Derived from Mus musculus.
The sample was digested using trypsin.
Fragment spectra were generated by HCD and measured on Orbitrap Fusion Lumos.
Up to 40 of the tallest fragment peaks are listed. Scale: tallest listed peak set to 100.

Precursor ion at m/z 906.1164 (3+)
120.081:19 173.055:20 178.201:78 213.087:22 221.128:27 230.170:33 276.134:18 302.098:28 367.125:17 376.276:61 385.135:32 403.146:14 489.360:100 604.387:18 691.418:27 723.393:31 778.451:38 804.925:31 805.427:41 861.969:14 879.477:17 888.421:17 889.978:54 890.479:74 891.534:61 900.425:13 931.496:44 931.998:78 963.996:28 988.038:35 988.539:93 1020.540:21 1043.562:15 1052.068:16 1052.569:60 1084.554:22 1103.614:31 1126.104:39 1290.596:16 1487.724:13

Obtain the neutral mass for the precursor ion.
(m/z − 1.00728) × 3 = 2715.327 Da.

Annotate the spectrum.
376.276 (y1), 489.360 (y2), 604.387 (y3), 691.418 (y4), 778.451 (y5), 891.534 (y6), 1103.614 (y8), 723.393 (y11++), 804.925 (y12++), 889.978 (y14++), 173.055 (b2), 302.098 (b3), 403.146 (b4), 385.135 (b4-H2O), 213.087 (internal PD), 276.134 (internal FQ), 120.081 (Imm-F), 230.170 (whole tag), 805.427 (y12++ iso1), 890.479 (y14++ iso1)

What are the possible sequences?
1. DGETFQLM[Oxidation]GLYGREPDLSSDIK[TMT6plex] | 99%

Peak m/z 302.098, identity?
Ion b3 is the peak at m/z 302.098: the first 3 residues (DGE), charge 1+.

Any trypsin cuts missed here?
The missed-cleavage count is 1, with no cut after R13.